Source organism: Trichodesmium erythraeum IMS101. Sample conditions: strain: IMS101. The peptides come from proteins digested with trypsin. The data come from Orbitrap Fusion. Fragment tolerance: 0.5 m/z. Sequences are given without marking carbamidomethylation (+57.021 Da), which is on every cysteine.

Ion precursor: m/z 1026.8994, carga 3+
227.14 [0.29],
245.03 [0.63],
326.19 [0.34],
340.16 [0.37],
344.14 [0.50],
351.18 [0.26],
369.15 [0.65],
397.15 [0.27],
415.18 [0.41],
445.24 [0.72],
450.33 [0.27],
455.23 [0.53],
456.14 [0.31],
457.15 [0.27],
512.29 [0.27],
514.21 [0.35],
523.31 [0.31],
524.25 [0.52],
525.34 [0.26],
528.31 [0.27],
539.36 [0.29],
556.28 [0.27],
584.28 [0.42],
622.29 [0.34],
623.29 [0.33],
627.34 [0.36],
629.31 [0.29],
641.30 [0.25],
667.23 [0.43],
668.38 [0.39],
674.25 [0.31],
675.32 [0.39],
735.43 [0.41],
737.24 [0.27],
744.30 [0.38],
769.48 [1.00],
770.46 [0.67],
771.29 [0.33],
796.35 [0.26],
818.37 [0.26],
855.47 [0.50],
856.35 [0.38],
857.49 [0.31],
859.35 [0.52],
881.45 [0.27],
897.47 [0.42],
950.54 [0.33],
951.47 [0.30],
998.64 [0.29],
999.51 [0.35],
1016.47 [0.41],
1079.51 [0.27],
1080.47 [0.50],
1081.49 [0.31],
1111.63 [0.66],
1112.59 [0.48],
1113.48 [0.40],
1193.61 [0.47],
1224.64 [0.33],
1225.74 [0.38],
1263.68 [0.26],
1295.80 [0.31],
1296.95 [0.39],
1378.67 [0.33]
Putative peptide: IPM(+15.99)VAVVEPLDEETLMAILTKPQNALVK
Conf.: 0.90
Chemical formula: C138H236N32O42S2
Calculated mass: 3077.6756 Da
Precursor error: +0.2 ppm
Backbone bonds with an ion: 10 of 27
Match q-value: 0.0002
Source protein: ATP-dependent Clp protease ATP-binding subunit ClpX (clpX, Q118P6)
Protein positions: 333-360
Stretches of unproven order: I1-A5, V7-E8, P9-T14, L15-M16, P22-K28
Matched peaks: {"y7": 769.48, "y10": 1111.63, "b8": 855.47, "y8": 897.47, "b6": 627.34, "y14(3+)": 514.21, "y11": 1224.64, "y12": 1295.80, "y9": 998.64, "y10(2+)": 556.28, "b5": 528.31, "y22(3+) or b15-H2O(2+)": 818.37}